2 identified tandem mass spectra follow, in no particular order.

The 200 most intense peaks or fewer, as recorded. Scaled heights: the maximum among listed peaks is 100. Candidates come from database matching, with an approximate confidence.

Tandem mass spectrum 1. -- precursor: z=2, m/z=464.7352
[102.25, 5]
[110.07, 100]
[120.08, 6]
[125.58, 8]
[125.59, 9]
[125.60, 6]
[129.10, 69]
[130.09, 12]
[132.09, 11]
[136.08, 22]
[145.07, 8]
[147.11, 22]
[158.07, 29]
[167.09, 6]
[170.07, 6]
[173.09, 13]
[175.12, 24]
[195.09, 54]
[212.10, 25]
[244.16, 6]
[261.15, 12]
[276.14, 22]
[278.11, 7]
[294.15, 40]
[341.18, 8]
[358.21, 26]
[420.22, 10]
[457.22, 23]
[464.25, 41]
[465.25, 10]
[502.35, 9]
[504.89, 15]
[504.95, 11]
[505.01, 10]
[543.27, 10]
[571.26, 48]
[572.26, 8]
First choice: HGVYNPNK (confidence 99%)
Calculated mass: 927.4563 Da
Bond coverage: 6 of 7
Peak annotations:
147.11 → y1
261.15 → y2
358.21 → y3
195.09 → b2
294.15 → b3
457.22 → b4
571.26 → b5
129.10 → y1-H2O
130.09 → y1-NH3
341.18 → y3-NH3
276.14 → b3-H2O
167.09 → a2
543.27 → a5
212.10 → int NP
278.11 → int YN
110.07 → imm(H)
136.08 → imm(Y)

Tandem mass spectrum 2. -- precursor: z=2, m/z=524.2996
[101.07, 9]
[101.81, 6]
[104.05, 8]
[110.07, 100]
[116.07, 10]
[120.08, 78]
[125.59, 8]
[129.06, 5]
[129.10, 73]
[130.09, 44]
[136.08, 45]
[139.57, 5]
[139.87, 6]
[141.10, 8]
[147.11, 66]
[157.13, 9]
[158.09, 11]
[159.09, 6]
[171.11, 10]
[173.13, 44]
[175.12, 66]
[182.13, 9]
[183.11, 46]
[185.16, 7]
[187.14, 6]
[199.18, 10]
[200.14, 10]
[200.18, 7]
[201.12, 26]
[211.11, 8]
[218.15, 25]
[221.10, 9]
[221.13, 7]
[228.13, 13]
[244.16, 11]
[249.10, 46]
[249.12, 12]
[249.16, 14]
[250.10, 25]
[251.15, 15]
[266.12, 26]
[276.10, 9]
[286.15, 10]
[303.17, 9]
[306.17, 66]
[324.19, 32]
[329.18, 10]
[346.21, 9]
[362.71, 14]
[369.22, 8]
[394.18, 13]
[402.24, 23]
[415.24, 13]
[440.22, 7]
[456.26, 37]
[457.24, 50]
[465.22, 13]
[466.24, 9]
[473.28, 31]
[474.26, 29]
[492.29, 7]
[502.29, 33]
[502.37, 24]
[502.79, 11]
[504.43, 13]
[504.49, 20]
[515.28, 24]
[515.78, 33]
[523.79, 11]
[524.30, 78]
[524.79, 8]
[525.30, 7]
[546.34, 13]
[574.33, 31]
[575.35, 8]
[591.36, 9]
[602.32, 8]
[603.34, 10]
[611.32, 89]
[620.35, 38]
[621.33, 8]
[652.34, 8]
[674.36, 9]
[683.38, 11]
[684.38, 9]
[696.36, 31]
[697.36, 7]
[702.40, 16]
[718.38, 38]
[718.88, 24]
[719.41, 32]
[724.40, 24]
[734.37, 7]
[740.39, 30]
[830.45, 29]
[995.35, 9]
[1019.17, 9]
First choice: (pyro)-QVLLHQQAK (confidence 99%)
Calculated mass: 1046.5873 Da
Bond coverage: 7 of 8
Peak annotations:
147.11 → y1
218.15 → y2
346.21 → y3
474.26 → y4
611.32 → y5
306.17 → y5++
724.40 → y6
362.71 → y6++
211.11 → b2
324.19 → b3
574.33 → b5
702.40 → b6
830.45 → b7
129.10 → y1-H2O
130.09 → y1-NH3
200.14 → y2-H2O
201.12 → y2-NH3
329.18 → y3-NH3
456.26 → y4-H2O
457.24 → y4-NH3
183.11 → a2
546.34 → a5
515.78 → prec-NH3++
524.30 → prec++
394.18 → int HQQ
465.22 → int HQQA
492.29 → int LLHQ
101.07 → imm(Q)
110.07 → imm(H)

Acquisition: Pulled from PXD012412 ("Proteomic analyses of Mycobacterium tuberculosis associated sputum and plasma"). The study covers Mycobacterium tuberculosis and Homo sapiens. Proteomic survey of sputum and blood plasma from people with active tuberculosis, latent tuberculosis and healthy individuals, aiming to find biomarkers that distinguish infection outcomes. Recorded for this sample: extract: FASP tryptic digest. Enzyme: trypsin. How were the spectra acquired? On Q Exactive, using HCD.